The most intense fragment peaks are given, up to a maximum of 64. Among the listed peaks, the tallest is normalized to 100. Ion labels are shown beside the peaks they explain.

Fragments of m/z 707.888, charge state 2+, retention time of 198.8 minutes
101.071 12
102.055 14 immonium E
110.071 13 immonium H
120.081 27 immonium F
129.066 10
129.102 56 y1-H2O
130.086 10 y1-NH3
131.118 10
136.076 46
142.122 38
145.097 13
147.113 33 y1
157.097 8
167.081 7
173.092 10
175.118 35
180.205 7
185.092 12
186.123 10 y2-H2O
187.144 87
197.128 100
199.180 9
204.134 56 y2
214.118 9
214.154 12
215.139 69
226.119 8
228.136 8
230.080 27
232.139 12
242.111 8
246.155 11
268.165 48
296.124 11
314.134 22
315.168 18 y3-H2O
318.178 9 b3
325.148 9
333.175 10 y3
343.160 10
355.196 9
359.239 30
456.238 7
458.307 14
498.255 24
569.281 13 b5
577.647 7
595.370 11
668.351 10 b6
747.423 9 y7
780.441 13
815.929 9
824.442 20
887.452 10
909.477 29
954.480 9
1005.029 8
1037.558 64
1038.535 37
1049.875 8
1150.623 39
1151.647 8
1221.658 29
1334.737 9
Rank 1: FGLNHVTSLIEGK (99%)
Theoretical neutral mass: 1413.7616 Da; Share of listed intensity explained: 21%; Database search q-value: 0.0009
Likely interfering peptide: ITASTPSELAIQENAHVLAR/3 at m/z 707.71, with y1 at 175.118; b2 at 215.139; y2 at 246.155; y3 at 359.239; y4 at 458.307; y5 at 595.370; y7 at 780.441; y10 at 1150.623

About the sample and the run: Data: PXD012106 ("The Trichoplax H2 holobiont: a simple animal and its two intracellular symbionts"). Organism of origin: Trichoplax sp. H2. The sample was digested using trypsin. Spectra were recorded on Q Exactive using HCD fragmentation.